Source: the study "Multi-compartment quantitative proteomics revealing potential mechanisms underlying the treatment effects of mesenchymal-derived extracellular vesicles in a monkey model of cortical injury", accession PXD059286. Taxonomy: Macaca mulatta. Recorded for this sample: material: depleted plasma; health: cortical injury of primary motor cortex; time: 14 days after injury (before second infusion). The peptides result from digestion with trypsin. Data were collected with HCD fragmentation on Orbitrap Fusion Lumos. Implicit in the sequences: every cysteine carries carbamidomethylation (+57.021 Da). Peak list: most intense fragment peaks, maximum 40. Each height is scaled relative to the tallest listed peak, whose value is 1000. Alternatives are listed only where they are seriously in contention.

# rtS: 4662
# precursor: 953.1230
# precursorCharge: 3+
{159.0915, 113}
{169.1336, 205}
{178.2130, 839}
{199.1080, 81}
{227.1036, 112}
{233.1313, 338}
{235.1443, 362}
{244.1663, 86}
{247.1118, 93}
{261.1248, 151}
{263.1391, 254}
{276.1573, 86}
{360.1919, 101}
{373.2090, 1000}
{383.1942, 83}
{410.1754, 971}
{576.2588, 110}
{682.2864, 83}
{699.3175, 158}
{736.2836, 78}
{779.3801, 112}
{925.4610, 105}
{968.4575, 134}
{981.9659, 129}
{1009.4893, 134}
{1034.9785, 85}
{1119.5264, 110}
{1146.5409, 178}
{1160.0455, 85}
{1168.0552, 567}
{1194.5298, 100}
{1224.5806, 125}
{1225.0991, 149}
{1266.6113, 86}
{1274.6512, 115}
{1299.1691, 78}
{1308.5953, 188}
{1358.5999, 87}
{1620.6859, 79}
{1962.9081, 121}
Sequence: YVM(ox)LPVADQYNCIKHYEGSTVPEK
Posterior probability: 0.90
Formula: C127H193N31O40S2
Calculated monoisotopic mass: 2856.3463 Da
Precursor mass error: +0.3 ppm
Intensity explained: 61%
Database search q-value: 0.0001
Residues the ladder does not order: Y1-V2, V6-I13, Y16-V21, E23-K24
Fragment ions:
mz,ion
276.1573,y2 +EK
373.2090,y3 +P
1009.4893,y9
1146.5409,y10 +H
1274.6512,y11 +K
1119.5264,y19^2
1168.0552,y20^2 +P
1224.5806,y21^2 +L
263.1391,b2 +YV
410.1754,b3 +M(ox)
968.4575,y16-NH3^2
235.1443,a2
199.1080,int. PE-CO
227.1036,int. PE
233.1313,int. M(ox)L-CO
247.1118,int. VM(ox)
261.1248,int. M(ox)L
383.1942,int. PVAD